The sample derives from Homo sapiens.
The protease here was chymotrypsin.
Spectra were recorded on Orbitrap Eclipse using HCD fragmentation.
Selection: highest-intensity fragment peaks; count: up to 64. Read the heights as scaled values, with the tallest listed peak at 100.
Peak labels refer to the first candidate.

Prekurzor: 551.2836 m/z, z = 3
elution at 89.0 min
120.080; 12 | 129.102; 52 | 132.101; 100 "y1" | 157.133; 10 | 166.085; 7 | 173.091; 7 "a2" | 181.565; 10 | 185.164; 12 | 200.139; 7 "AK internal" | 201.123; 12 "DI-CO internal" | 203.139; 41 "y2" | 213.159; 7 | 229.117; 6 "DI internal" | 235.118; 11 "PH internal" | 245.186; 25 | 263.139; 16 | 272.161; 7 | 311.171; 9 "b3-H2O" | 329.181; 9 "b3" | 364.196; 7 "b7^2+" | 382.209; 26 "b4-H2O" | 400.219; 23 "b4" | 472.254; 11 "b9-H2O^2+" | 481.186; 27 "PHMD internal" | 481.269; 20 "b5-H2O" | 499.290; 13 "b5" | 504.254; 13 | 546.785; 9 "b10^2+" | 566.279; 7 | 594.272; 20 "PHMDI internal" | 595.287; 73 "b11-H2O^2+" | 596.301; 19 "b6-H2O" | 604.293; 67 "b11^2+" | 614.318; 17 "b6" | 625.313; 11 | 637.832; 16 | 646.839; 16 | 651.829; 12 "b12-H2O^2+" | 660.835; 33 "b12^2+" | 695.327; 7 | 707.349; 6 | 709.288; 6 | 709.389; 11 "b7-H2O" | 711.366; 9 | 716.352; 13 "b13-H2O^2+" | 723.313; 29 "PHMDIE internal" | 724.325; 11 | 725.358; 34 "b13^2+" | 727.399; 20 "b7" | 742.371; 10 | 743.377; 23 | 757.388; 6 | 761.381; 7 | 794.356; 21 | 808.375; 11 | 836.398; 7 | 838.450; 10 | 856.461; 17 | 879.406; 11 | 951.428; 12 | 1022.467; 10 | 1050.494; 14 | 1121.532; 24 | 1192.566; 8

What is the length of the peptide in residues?
15 residues in total.

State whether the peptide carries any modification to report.
The answer is no.

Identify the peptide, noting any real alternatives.
EAKAVDIPHMDIEAL
Chance of being right: 99%

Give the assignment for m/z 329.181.
Ion: b3. m/z: 329.181. Corresponds to the first 3 residues (EAK), charge 1+.

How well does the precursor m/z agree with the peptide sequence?
Calculated m/z: 551.2835; error: +0.2 ppm.